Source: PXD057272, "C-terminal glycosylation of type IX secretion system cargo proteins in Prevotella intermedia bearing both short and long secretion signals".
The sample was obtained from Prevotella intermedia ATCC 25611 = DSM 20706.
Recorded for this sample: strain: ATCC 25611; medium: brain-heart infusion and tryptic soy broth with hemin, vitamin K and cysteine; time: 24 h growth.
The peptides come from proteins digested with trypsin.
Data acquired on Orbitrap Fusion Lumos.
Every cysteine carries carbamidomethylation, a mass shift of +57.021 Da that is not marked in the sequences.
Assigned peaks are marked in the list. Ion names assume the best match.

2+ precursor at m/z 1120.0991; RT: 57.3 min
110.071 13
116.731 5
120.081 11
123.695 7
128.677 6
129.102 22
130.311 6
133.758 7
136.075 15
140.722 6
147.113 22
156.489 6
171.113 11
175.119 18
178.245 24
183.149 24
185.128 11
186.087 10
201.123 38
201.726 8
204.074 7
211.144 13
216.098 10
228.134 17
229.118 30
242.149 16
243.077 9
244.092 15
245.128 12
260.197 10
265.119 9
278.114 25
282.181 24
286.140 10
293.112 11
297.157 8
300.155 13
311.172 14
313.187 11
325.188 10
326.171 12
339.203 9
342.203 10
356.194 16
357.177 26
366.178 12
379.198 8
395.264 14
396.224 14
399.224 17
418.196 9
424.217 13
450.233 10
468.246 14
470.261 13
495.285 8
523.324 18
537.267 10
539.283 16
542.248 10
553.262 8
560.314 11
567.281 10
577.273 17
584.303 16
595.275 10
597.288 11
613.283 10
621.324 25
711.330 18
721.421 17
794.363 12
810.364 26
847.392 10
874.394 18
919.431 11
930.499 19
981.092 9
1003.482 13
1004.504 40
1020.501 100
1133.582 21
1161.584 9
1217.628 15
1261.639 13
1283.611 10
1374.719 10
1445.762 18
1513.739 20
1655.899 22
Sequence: unassigned